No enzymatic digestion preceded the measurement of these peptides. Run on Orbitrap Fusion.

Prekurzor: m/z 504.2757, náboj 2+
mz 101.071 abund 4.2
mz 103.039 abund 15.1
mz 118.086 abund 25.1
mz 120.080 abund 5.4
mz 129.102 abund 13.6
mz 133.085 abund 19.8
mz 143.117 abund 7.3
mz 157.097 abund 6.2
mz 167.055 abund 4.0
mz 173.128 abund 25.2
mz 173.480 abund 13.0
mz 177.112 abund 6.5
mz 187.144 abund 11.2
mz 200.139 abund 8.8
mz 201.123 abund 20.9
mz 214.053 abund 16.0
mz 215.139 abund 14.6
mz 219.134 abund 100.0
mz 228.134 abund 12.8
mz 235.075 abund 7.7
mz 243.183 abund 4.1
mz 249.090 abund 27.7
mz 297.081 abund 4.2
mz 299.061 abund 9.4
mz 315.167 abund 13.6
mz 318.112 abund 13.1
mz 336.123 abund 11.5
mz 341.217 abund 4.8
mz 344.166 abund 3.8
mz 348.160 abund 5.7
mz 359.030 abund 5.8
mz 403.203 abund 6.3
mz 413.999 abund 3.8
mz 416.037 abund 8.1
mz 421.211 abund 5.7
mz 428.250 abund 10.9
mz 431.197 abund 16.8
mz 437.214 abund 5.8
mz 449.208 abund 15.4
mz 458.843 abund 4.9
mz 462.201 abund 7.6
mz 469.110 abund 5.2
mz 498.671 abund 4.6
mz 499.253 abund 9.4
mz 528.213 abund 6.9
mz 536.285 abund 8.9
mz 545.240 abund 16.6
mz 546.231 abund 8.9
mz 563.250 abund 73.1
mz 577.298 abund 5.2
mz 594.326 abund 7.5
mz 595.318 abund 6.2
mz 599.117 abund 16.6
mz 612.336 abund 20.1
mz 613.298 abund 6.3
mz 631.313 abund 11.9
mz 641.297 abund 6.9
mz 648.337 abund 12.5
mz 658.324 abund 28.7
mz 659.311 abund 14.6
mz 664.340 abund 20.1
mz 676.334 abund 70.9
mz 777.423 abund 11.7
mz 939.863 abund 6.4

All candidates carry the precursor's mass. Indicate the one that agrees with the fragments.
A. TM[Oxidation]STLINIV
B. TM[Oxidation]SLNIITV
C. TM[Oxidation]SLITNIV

Selected: B, TM[Oxidation]SLNIITV. Match counts for b and y ions: 3 for A, 7 for B and 4 for C.

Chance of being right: 0.99
What each peak is:
- 118.086: y_1+
- 187.144: int. IT-CO
- 200.139: int. LN-CO
- 201.123: y_2-H2O+
- 215.139: int. IT
- 219.134: y_2+
- 228.134: int. LN
- 235.075: int. M[Oxidation]S
- 249.090: b_2+
- 315.167: int. SLN
- 318.112: b_3-H2O+
- 336.123: b_3+
- 341.217: int. LNI
- 348.160: int. M[Oxidation]SL
- 421.211: a_4+
- 428.250: int. SLNI
- 431.197: b_4-H2O+
- 449.208: b_4+
- 462.201: int. M[Oxidation]SLN
- 499.253: b_5-CH4SO+
- 545.240: b_5-H2O+
- 563.250: b_5+
- 612.336: b_6-CH4SO+
- 648.337: a_6+
- 658.324: b_6-H2O+
- 659.311: b_6-NH3+
- 676.334: b_6+